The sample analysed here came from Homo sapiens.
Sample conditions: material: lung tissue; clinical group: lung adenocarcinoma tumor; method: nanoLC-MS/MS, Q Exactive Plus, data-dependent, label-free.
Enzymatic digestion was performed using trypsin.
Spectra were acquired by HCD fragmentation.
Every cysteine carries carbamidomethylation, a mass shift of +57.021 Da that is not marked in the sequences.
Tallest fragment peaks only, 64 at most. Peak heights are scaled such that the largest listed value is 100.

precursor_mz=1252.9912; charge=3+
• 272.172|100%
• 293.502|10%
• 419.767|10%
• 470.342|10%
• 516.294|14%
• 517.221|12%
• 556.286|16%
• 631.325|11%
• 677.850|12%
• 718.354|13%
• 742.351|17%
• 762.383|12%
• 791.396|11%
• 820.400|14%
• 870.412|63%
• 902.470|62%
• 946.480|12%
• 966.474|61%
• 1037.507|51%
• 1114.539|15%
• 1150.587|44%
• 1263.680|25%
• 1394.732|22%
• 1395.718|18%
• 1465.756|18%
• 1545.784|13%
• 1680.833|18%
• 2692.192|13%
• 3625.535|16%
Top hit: AQDIGAWQPIMQ[+0.9840]GIAILAVVTNAMIIAFTSDMIPR (possible, 60%); or AQDIGAWQPIMQGIAILAVVTNAMIIAFTSDMIPR via the M+1 peak (unlikely, 30%)
Neutral mass: 3755.952 Da
Explained peaks (best match):
• 272.172|100% [y2]
• 293.502|10% [unassigned]
• 419.767|10% [unassigned]
• 470.342|10% [unassigned]
• 516.294|14% [y4]
• 517.221|12% [unassigned]
• 556.286|16% [unassigned]
• 631.325|11% [y5]
• 677.850|12% [unassigned]
• 718.354|13% [y6]
• 742.351|17% [b7]
• 762.383|12% [unassigned]
• 791.396|11% [unassigned]
• 820.400|14% [unassigned]
• 870.412|63% [b8]
• 902.470|62% [unassigned]
• 946.480|12% [unassigned]
• 966.474|61% [y8]
• 1037.507|51% [y9]
• 1114.539|15% [unassigned]
• 1150.587|44% [y10]
• 1263.680|25% [y11]
• 1394.732|22% [y12]
• 1395.718|18% [unassigned]
• 1465.756|18% [y13]
• 1545.784|13% [unassigned]
• 1680.833|18% [y15]
• 2692.192|13% [unassigned]
• 3625.535|16% [unassigned]